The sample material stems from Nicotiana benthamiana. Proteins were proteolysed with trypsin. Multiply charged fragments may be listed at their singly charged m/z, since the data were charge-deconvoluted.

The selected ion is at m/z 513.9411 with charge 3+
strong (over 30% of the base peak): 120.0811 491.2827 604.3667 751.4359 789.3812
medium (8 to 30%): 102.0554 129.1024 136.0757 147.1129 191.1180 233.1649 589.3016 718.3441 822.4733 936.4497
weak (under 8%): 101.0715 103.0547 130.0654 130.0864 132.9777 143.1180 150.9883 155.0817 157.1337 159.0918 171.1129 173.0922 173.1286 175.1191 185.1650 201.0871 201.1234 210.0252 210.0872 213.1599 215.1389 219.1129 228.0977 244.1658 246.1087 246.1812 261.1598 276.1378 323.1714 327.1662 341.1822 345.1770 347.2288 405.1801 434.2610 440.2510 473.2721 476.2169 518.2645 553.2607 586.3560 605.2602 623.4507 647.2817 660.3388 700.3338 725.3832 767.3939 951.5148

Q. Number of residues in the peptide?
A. The peptide is 14 residues long.

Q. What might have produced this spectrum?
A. {"M[Oxidation]KEIAEAFLGSTVK": "99%"}

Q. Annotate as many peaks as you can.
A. 120.0811: immonium F | 491.2827: y5 | 604.3667: y6 | 789.3812: b7 | 751.4359: y7 | 102.0554: immonium E | 233.1649: FL-CO internal | 718.3441: b6 | 936.4497: b8 | 147.1129: y1 | 129.1024: y1-H2O | 589.3016: b5 | 191.1180: AF-CO internal | 822.4733: y8 | 228.0977: GST-H2O internal | 518.2645: b4 | 201.0871: AE internal | 130.0864: y1-NH3 | 246.1812: y2 | 473.2721: y5-H2O | 347.2288: y3 | 434.2610: y4 | 173.1286: TV-CO internal | 405.1801: b3 | 219.1129: AF internal | 725.3832: b7-CH4SO | 201.1234: TV internal | 261.1598: FL internal | 341.1822: b3-CH4SO | 171.1129: LG internal | 276.1378: b2 | 143.1180: LG-CO internal | 246.1087: GST internal | 345.1770: GSTV internal | 173.0922: AE-CO internal | 586.3560: y6-H2O | 700.3338: b6-H2O | 951.5148: y9

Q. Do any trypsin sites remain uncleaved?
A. 1 left uncut: after K2.

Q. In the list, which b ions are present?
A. b2, b3, b4, b5, b6, b7 and b8.